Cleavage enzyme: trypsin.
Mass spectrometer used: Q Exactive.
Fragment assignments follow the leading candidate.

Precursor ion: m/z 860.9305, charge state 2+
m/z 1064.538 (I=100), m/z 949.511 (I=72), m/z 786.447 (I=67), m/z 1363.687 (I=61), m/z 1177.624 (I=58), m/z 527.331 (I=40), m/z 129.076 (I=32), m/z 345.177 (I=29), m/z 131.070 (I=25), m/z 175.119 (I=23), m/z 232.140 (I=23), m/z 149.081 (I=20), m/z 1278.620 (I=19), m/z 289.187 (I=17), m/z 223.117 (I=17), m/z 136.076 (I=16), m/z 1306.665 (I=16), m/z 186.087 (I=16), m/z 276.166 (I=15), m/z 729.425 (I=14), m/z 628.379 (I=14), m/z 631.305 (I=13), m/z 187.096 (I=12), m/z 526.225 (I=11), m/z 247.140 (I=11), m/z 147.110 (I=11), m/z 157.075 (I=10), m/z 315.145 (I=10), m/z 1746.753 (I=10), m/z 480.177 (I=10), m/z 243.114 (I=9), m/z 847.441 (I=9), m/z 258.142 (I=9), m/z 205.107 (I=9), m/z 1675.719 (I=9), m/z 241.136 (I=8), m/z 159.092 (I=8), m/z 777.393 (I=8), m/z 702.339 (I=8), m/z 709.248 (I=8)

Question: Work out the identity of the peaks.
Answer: 136.076 = immonium Y, 175.119 = y1, 186.087 = internal GQ, 232.140 = y2, 526.225 = b6-H2O, 527.331 = y5, 628.379 = y6, 729.425 = y7, 786.447 = y8, 949.511 = y9, 1064.538 = y10, 1177.624 = y11, 1306.665 = y12, 1363.687 = y13

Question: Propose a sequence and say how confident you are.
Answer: TAGQGEIDYGTTPVVGR
Estimated confidence: 0.99
Could also be: none in contention